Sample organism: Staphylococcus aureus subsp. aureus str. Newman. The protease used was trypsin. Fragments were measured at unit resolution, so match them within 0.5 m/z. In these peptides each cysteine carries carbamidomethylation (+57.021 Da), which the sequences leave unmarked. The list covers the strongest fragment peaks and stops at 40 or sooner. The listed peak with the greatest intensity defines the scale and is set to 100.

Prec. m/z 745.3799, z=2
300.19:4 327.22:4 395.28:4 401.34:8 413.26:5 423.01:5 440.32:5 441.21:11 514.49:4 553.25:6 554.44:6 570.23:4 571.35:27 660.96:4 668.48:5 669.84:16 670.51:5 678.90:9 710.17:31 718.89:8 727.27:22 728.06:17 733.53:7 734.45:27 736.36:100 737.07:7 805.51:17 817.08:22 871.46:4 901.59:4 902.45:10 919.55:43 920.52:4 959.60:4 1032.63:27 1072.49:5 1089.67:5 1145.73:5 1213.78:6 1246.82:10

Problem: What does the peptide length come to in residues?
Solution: 13 residues in total.

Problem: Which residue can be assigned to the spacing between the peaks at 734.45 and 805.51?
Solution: With a residue mass of 71.04, alanine (A) matches the gap of 71.06.

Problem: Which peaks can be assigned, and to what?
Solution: {"300.19": "y2 +R(+10.01)D", "401.34": "y3 +T", "514.49": "y4 +L", "734.45": "y6 +YG", "805.51": "y7 +A", "919.55": "y8 +N", "1032.63": "y9 +L", "1145.73": "y10 +I", "1246.82": "y11 +T", "1089.67": "b10", "678.90": "b12++ +TR(+10.01)", "327.22": "b3-H2O", "440.32": "b4-H2O", "441.21": "b4-NH3", "668.48": "b6-NH3", "959.60": "b9-NH3", "571.35": "y5 or b5", "902.45": "b8-NH3 or y8-NH3", "736.36": "precursor-H2O++", "920.52": "y8 iso1"}

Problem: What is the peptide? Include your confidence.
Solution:
1. QDTILNAYGLTR(+10.01)D (99%)

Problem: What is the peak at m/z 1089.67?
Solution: Peak at m/z 1089.67, assigned b10: the first 10 residues (QDTILNAYGL), charge 1+.